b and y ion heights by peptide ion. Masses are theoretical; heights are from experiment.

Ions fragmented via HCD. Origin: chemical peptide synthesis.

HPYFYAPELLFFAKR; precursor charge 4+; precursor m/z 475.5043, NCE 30
```
175.119:24 [y1]
235.119:42 [b2]
261.163:6 [y4 2+]
303.214:7 [y2]
334.698:9 [y5 2+]
354.661:2 [b5 2+]
374.222:70 [y9 3+]
391.240:11 [y6 2+]
398.182:13 [b3]
447.782:19 [y7 2+]
512.303:18 [y8 2+]
521.319:41 [y4]
545.251:77 [b4]
560.829:100 [y9 2+]
596.348:9 [y10 2+]
668.388:62 [y5]
708.314:62 [b5]
779.351:13 [b6]
781.472:42 [y6]
894.556:44 [y7]
1023.599:17 [y8]
```

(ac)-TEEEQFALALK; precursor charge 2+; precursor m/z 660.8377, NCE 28
```
147.113:75 [y1]
260.197:55 [y2]
273.108:13 [b2]
331.234:100 [y3]
395.745:6 [y7 2+]
402.151:51 [b3]
444.318:57 [y4]
460.266:6 [y8 2+]
515.355:64 [y5]
531.193:39 [b4]
589.309:6 [y10 2+]
659.252:21 [b5]
662.424:88 [y6]
790.482:78 [y7]
806.320:44 [b6]
877.357:34 [b7]
919.525:87 [y8]
990.441:10 [b8]
1048.567:67 [y9]
1177.610:12 [y10]
```

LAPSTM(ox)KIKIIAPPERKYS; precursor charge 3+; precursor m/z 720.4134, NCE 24
```
185.128:24 [b2]
438.732:47 [y7 2+]
474.251:12 [y8 2+]
550.331:100 [b10 2+]
587.335:6 [y10 2+]
606.873:12 [b11 2+]
642.391:24 [b12 2+]
779.405:12 [y6]
876.457:71 [y7]
947.495:24 [y8]
988.056:59 [y17 2+]
1060.579:6 [y9]
1099.654:12 [b10]
```

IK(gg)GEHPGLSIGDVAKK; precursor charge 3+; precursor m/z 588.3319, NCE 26
```
275.208:4 [y2]
340.180:5 [b5 2+]
346.245:3 [y3]
356.229:8 [b2]
388.706:3 [b6 2+]
417.217:15 [b7 2+]
445.313:9 [y4]
473.759:23 [b8 2+]
517.275:17 [b9 2+]
542.293:3 [b4]
542.822:100 [y11 2+]
573.817:7 [b10 2+]
617.362:22 [y6]
659.841:16 [b12 2+]
679.352:50 [b5]
704.383:67 [y14 2+]
709.375:8 [b13 2+]
730.446:6 [y7]
744.894:24 [b14 2+]
808.941:11 [b15 2+]
817.478:25 [y8]
825.452:34 [y15 2+]
930.562:7 [y9]
946.510:4 [b8]
987.583:5 [y10]
1084.636:6 [y11]
```